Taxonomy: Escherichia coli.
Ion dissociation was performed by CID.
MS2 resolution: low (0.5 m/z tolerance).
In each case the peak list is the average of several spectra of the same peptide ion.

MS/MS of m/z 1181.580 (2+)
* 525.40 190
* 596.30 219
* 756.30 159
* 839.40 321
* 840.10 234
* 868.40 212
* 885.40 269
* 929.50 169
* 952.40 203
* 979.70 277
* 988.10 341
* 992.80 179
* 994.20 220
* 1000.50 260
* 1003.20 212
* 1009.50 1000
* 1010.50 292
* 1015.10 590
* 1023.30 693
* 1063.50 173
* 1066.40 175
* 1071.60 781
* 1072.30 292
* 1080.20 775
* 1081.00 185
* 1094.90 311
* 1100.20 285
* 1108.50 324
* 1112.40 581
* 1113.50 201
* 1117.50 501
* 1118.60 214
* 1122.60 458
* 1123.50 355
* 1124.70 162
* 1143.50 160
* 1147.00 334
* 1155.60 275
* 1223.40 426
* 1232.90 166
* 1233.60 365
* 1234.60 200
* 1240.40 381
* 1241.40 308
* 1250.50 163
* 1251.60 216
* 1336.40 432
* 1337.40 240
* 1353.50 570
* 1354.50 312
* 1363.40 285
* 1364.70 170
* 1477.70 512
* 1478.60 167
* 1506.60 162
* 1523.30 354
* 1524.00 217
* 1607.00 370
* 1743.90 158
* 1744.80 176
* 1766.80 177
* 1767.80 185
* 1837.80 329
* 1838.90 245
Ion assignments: {"y(5)": 525.40, "y(6)": 596.30, "y(8)": 839.40, "y(9)": 952.40, "y(10)": 1009.50, "y(11)": 1122.60, "y(12)": 1250.50, "y(14)": 1477.70, "y(16)": 1743.90, "y(17)^2": 929.50, "y(18)^2": 1003.20, "b(6)": 756.30, "b(7)": 885.40, "b(9)": 1112.40, "b(10)": 1240.40, "b(11)": 1353.50, "b(15)": 1766.80, "b(16)": 1837.80, "b(17)^2": 988.10, "b(19)^2": 1080.20, "b(20)^2": 1108.50, "b(7)-NH3": 868.40, "b(13)-NH3": 1506.60, "y(10) isotope": 1010.50, "b(9) isotope": 1113.50, "y(11) isotope": 1123.50, "b(10) isotope": 1241.40, "b(11) isotope": 1354.50, "y(14) isotope": 1478.60, "y(16) isotope": 1744.80, "b(15) isotope": 1767.80, "b(16) isotope": 1838.90}
Top candidate: NNEFNHENLQLGINEAHALGK
Est. probability: 99%
Mods: none
Chemical formula: C101H156N32O34
Taxon: Escherichia coli
Order taken from the database: N1-E3, N8-L9, N14-E15, A18-L19